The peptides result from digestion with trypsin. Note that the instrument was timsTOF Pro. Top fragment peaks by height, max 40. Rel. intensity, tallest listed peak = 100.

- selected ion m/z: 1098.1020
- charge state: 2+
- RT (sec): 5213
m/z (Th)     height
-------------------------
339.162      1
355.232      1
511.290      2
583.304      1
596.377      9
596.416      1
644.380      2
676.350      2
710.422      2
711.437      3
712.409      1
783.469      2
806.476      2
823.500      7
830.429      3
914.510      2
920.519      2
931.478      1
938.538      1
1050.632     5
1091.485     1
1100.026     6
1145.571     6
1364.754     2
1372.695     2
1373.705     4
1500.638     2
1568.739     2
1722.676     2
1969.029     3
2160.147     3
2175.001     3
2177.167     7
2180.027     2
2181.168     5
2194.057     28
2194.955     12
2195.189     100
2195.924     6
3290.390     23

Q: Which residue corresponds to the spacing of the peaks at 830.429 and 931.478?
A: Difference 101.049, in line with threonine (T) (residue mass 101.048).

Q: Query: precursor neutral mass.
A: 2194.189 Da, calculated as (m/z − 1.00728) × 2.

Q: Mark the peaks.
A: 644.380 is y5; 830.429 is y7; 931.478 is y8; 1145.571 is y10; 1372.695 is y12; 1969.029 is y17; 355.232 is b3; 596.377 is b5; 710.422 is b6; 823.500 is b7; 1050.632 is b9; 806.476 is b7-NH3; 920.519 is b8-NH3; 2195.189 is parent

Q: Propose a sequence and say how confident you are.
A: {"LLQQLNINIDVTGEEINIR": 0.99}

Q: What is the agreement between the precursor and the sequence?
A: Error -2.9 ppm vs. calculated m/z 1098.1051.

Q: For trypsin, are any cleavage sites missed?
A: No missed sites.